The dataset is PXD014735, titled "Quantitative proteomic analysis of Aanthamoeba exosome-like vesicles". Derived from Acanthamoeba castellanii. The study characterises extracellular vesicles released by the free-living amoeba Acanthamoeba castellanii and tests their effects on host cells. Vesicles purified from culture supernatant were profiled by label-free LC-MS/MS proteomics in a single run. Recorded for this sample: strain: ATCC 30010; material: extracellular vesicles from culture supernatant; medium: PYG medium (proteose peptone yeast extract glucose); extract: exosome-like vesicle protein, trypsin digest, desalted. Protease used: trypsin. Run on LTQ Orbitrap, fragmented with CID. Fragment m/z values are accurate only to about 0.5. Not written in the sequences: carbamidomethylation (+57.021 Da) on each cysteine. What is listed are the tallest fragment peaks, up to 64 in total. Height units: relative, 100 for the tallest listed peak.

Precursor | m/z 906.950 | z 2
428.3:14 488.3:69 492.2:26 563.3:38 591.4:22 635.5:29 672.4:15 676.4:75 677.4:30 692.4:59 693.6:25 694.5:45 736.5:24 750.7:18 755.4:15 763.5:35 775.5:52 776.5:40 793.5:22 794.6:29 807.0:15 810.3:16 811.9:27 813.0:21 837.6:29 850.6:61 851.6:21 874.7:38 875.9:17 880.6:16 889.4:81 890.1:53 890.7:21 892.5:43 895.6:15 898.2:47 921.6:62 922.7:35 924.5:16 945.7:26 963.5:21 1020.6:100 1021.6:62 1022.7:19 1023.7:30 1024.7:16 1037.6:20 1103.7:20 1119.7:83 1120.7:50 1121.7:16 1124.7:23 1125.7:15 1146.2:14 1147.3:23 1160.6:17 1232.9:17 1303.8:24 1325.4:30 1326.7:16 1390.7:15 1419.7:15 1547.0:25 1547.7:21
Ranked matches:
1. EHGADALVVASAGFTPDR - 99%
Theoretical neutral mass: 1811.8802 Da
Cleavages seen: 11 of 17
Protein's organism: Acanthamoeba castellanii
Cleavage: one end was not made by the enzyme
Order taken from the database: E1-H2, G3-D5, T15-R18
Fragment annotation: y4 (488.3), b5-18 (492.2), b6-18 (563.3), y5 (635.5), b7-18 (676.4), b7-18+i (677.4), y6 (692.4), b7 (694.5), y7 (763.5), b8-18 (775.5), b8 (793.5), y8 (850.6), y8+i (851.6), b9 (892.5), p-18(2+) (898.2), y9 (921.6), y9+i (922.7), b10-18 (945.7), b10 (963.5), y10 (1020.6), y10+i (1021.6), b12-18 (1103.7), y11 (1119.7), y11+i (1120.7), b13-18 (1160.6), y12 (1232.9), y13 (1303.8), y16 (1547.0)